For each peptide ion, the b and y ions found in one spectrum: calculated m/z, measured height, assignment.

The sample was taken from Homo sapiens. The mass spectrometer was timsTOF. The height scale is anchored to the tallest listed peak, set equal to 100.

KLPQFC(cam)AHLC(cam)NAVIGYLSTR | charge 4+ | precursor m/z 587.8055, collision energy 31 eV
• 363.199[91] = y3
• 548.292[44] = b9 2+
• 614.366[61] = b5
• 628.307[89] = b10 2+
• 639.346[100] = y5
• 696.367[83] = y6
• 720.847[71] = b12 2+
• 770.382[87] = b13 2+
• 809.452[67] = y7
• 845.434[84] = b7

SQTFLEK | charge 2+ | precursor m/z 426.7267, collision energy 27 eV
• 276.155[50] = y2
• 317.146[63] = b3
• 389.239[30] = y3
• 536.308[35] = y4
• 637.356[100] = y5
• 765.414[14] = y6

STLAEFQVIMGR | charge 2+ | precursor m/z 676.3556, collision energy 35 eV
• 302.171[57] = b3
• 363.181[41] = y3
• 373.208[79] = b4
• 476.265[48] = y4
• 502.251[97] = b5
• 575.333[91] = y5
• 649.319[54] = b6
• 703.392[80] = y6
• 777.378[21] = b7
• 850.460[56] = y7
• 876.446[34] = b8
• 979.503[42] = y8
• 989.530[70] = b9
• 1050.540[100] = y9
• 1163.624[46] = y10

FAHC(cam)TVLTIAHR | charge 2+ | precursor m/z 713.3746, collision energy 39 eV
• 312.178[28] = y2
• 356.172[74] = b3
• 383.215[77] = y3
• 516.202[58] = b4
• 597.347[38] = y5
• 617.250[53] = b5
• 710.431[60] = y6
• 809.499[100] = y7
• 910.547[73] = y8
• 930.450[27] = b8
• 1070.578[67] = y9
• 1114.571[36] = b10
• 1207.636[18] = y10

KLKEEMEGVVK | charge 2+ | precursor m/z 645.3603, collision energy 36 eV
• 499.324[77] = b4
• 791.397[53] = y7
• 920.439[45] = y8
• 1044.539[100] = b9
• 1048.534[70] = y9
• 1143.608[10] = b10

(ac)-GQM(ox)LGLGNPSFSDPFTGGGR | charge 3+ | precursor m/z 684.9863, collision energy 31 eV
• 346.180[81] = y7 2+
• 346.183[100] = y4
• 447.209[84] = y9 2+
• 447.231[23] = y5
• 594.299[38] = y6
• 612.786[31] = y12 2+
• 691.352[97] = y7
• 806.379[59] = y8
• 893.411[62] = y9
• 926.440[16] = b9
• 1040.480[44] = y10
• 1127.512[34] = y11

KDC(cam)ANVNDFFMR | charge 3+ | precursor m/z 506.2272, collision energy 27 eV
• 244.129[48] = b2
• 306.159[40] = y2
• 401.679[79] = b7 2+
• 404.160[81] = b3
• 453.228[72] = y3
• 475.197[42] = b4
• 589.240[66] = b5
• 600.296[60] = y4
• 688.308[92] = b6
• 715.323[69] = y5
• 829.366[100] = y6
• 917.378[71] = b8

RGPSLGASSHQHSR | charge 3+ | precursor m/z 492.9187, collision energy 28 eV
• 262.151[23] = y2
• 332.667[44] = y5 2+
• 399.210[59] = y3
• 475.744[44] = b10 2+
• 527.268[59] = y4
• 608.302[38] = b12 2+
• 632.313[30] = y12 2+
• 639.357[20] = b7
• 664.327[100] = y5
• 813.421[14] = b9
• 950.480[24] = b10

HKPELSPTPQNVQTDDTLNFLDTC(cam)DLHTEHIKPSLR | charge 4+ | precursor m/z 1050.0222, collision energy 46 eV
• 600.383[28] = y5
• 605.341[100] = b5
• 615.317[48] = b11 2+
• 664.852[36] = b12 2+
• 665.883[48] = y11 2+
• 728.881[32] = b13 2+
• 779.405[50] = b14 2+
• 850.526[44] = y7
• 890.473[27] = b8
• 911.449[29] = y15 2+
• 944.955[51] = b17 2+
• 967.991[36] = y16 2+
• 1001.497[31] = b18 2+
• 1041.526[49] = y17 2+
• 1058.519[80] = b19 2+
• 1080.616[18] = y9
• 1098.547[44] = y18 2+
• 1115.584[13] = b10
• 1188.595[28] = b21 2+
• 1229.627[42] = b11
• 1320.640[45] = y22 2+
• 1435.193[28] = y24 2+